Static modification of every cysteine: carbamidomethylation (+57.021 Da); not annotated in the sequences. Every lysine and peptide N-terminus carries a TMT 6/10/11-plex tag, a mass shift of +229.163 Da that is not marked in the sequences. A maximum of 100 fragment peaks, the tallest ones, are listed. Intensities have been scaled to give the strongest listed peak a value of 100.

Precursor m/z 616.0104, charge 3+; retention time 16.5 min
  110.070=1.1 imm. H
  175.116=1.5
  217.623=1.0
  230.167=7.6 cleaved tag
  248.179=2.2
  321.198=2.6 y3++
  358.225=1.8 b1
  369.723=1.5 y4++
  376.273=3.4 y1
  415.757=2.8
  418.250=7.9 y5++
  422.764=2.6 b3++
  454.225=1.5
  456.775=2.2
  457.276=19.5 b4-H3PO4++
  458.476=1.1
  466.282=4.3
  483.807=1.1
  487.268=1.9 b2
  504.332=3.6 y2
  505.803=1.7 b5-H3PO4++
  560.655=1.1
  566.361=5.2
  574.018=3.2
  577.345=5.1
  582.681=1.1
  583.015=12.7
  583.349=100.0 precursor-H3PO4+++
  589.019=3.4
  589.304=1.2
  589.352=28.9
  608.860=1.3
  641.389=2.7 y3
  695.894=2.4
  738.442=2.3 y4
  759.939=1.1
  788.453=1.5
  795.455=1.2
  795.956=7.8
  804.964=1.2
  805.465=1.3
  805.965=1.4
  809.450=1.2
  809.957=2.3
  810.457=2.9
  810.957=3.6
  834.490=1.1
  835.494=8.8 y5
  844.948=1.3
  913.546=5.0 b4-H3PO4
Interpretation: QEKS(+79.97)PPHQK (almost certain)
Mods: phosphorylation on S4 | Monoisotopic mass: 1845.0118 Da | Error: -1.3 ppm | Cleavages seen: 8 of 8 | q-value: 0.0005 | Protein match: Serine/arginine repetitive matrix 2 (srrm2, F1QLP6) | Residues: 627-635 | Species: Danio rerio | Precursor neutral mass: 1845.009 Da | Residues whose order the peaks leave open: none

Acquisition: The sample comes from Danio rerio. The sample: material: liver; extract: IMAC phosphopeptide enrichment; tmt mix: wild type and elovl6 knockout livers. Digestion enzyme: trypsin. For these measurements the instrument was Q Exactive Plus and fragmentation was done by HCD.